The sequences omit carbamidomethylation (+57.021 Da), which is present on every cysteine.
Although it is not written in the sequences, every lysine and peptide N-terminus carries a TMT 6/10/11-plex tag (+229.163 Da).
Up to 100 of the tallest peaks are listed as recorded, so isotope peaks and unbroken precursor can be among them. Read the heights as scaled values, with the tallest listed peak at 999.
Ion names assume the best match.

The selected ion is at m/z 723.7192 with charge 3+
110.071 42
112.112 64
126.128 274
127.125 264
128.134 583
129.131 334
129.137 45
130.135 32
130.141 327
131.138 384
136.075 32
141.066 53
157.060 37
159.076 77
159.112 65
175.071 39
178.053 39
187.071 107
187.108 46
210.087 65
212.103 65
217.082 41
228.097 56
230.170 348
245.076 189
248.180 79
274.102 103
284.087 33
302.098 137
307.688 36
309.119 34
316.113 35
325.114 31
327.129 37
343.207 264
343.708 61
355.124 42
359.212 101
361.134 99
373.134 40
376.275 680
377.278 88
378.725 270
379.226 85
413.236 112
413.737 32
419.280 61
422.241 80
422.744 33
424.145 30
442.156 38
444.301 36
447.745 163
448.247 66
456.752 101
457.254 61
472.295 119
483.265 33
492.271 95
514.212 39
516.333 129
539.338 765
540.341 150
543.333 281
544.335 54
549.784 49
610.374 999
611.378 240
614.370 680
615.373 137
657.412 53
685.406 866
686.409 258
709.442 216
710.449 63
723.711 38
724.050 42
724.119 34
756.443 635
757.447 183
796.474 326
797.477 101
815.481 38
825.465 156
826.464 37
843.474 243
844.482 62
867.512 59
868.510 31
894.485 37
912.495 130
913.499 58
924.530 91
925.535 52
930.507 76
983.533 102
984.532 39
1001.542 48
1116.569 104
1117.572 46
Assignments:
376.275  y1 +K
539.338  y2 +Y
610.374  y3 +A
709.442  y4 +V
796.474  y5 +S
867.512  y6 +A
924.530  y7 +G
359.212  b1 +E
472.295  b2 +L
543.333  b3 +A
614.370  b4 +A
685.406  b5 +A
756.443  b6 +A
843.474  b7 +S
930.507  b8 +S
1001.542  b9 +A
1116.569  b10 +D
825.465  b7-H2O
912.495  b8-H2O
983.533  b9-H2O
444.301  a2
657.412  a5
815.481  a7
141.066  internal AS-H2O
157.060  internal SS-H2O
159.076  internal AS
159.112  internal SV-CO
175.071  internal SS
187.071  internal AD
187.108  internal SV
217.082  internal DE-CO
245.076  internal DE
274.102  internal SAD
284.087  internal DEG-H2O
302.098  internal DEG
316.113  internal ADE
361.134  internal SSAD
373.134  internal ADEG
136.075  Y immonium
230.170  cleaved tag
126.128  reporter ion
127.125  reporter ion
128.134  reporter ion
129.131  reporter ion
129.137  reporter ion
130.135  reporter ion
130.141  reporter ion
131.138  reporter ion
377.278  y1 iso1
540.341  y2 iso1
544.335  b3 iso1
611.378  y3 iso1
615.373  b4 iso1
686.409  b5 iso1
710.449  y4 iso1
757.447  b6 iso1
797.477  y5 iso1
826.464  b7-H2O iso1
844.482  b7 iso1
868.510  y6 iso1
913.499  b8-H2O iso1
925.535  y7 iso1
984.532  b9-H2O iso1
1117.572  b10 iso1
Candidates:
  ELAAAASSADEGASVAYK (prob. 99%)
Theoretical neutral mass: 2168.1367 Da
Backbone bonds with an ion: 17 of 17
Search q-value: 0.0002

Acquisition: The digesting enzyme was trypsin.